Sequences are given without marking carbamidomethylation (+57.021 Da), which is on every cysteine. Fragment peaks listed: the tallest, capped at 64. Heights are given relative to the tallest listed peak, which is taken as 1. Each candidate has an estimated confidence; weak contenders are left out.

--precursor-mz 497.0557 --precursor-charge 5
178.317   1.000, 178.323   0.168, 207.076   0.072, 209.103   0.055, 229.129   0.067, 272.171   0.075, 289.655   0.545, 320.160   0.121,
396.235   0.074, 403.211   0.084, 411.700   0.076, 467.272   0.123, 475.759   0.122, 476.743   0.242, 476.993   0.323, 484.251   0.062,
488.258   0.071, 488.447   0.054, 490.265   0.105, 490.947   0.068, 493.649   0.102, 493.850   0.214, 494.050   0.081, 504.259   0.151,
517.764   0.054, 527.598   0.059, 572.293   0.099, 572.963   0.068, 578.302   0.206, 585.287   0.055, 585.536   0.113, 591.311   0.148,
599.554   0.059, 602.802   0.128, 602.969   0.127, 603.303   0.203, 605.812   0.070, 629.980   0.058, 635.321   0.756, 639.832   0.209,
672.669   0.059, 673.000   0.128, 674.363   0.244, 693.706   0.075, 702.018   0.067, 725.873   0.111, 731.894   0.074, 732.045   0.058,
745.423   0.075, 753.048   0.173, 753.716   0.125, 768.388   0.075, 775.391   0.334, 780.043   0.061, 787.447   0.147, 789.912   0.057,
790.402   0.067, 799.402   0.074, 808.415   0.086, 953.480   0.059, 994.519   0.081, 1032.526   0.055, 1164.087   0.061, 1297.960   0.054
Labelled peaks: 209.103 b2; 289.655 b6++; 396.235 c4; 467.272 c5; 484.251 z12+++; 493.649 parent-NH3^5; 493.850 parent-NH3^5 isotope; 494.050 parent-NH3^5 2nd isotope; 572.293 c16+++; 578.302 b6; 602.802 z10++; 602.969 y15+++; 603.303 y15+++ isotope; 629.980 z16+++; 635.321 y16+++; 639.832 c12++; 672.669 z17+++; 673.000 z17+++ isotope; 725.873 z12++; 731.894 c14++; 753.048 z20+++; 768.388 z6; 775.391 c21+++; 1032.526 c10
First choice: AHLGAQPPNEFVALDHLLHDMR
Reliability: 0.99
Could also be: none close
PTMs: none
Chemical formula: C110H169N33O31S
Calculated monoisotopic mass: 2480.2383 Da
Precursor error: +1.5 ppm
Explained intensity: 46%
Bond coverage: 10 of 21

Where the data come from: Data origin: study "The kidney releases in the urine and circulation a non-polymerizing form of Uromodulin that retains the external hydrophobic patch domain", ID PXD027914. Conditions of this sample: organism: Homo sapiens; method: Orbitrap Fusion Lumos, trypsin digest, EThcD. Protease: trypsin. Fragmentation: EThcD.